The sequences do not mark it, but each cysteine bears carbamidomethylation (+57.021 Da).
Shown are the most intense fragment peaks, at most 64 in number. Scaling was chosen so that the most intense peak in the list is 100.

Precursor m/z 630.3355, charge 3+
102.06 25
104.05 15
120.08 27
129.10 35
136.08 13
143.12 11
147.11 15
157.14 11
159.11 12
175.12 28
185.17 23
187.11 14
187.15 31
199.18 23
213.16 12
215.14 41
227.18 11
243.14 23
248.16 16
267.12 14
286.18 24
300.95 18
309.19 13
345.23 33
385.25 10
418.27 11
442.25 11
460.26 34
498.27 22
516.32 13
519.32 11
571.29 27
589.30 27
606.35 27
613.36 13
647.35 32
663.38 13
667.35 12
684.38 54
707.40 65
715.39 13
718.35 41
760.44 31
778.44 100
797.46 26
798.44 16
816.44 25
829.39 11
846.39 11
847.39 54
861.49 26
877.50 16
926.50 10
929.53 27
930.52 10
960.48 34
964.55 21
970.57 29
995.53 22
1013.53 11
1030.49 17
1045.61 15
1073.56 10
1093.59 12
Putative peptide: LKEMNVTIIEEEN[+0.9840]GLR
Match confidence: 0.98
Chemical formula: C80H137N21O29S
Theoretical neutral mass: 1887.9612 Da
Mass error: +12.4 ppm
Explained intensity: 28%
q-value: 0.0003
Protein: UDP-N-acetylglucosamine 1-carboxyvinyltransferase (murA, A0A2R7ZYJ7)
Residues: 269-284
Species: Carnobacterium divergens
Precursor neutral mass: 1887.985 Da
Order taken from the database: L1-V6, G14-L15
Assignments:
- 847.39: y7
- 718.35: y6
- 960.48: y8
- 460.26: y4
- 345.23: y3
- 175.12: y1
- 571.29: y5-H2O
- 589.30: y5
- 929.53: b8
- 816.44: b7
- 102.06: immonium E
- 104.05: immonium M
- 715.39: b6
- 829.39: y7-H2O
- 442.25: y4-H2O
- 1073.56: y9

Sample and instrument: The sample: material: bacterial cells; medium: meat simulation medium; time: exponential growth phase. Cleavage enzyme: trypsin. Note that the data were acquired on Q Exactive HF-X with HCD fragmentation.